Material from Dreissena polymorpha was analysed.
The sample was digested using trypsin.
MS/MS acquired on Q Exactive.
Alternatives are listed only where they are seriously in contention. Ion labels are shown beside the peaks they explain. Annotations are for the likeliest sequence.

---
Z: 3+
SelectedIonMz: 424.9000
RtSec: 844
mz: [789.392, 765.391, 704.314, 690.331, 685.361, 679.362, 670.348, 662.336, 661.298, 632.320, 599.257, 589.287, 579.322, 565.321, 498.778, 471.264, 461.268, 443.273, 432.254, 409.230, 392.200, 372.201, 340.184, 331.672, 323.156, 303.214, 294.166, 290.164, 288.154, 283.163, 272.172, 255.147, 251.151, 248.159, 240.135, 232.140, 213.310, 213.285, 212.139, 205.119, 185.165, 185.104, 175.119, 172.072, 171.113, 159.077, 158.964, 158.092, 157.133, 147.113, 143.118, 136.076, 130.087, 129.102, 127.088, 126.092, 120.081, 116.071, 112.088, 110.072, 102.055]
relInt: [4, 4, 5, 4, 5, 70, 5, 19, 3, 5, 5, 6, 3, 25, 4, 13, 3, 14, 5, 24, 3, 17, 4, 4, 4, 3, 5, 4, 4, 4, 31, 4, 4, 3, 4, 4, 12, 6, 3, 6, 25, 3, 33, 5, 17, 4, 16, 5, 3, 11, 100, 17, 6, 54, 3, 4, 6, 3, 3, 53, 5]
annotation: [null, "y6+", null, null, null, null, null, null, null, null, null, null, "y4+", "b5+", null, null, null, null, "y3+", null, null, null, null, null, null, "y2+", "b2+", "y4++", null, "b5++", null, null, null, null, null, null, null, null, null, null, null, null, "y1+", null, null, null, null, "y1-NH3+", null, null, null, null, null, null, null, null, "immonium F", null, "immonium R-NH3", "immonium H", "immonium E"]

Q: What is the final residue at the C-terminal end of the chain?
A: Arginine [R].

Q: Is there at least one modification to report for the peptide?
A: No modification to report.

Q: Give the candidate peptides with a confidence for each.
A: {"RHLTGEFEKR": 0.99}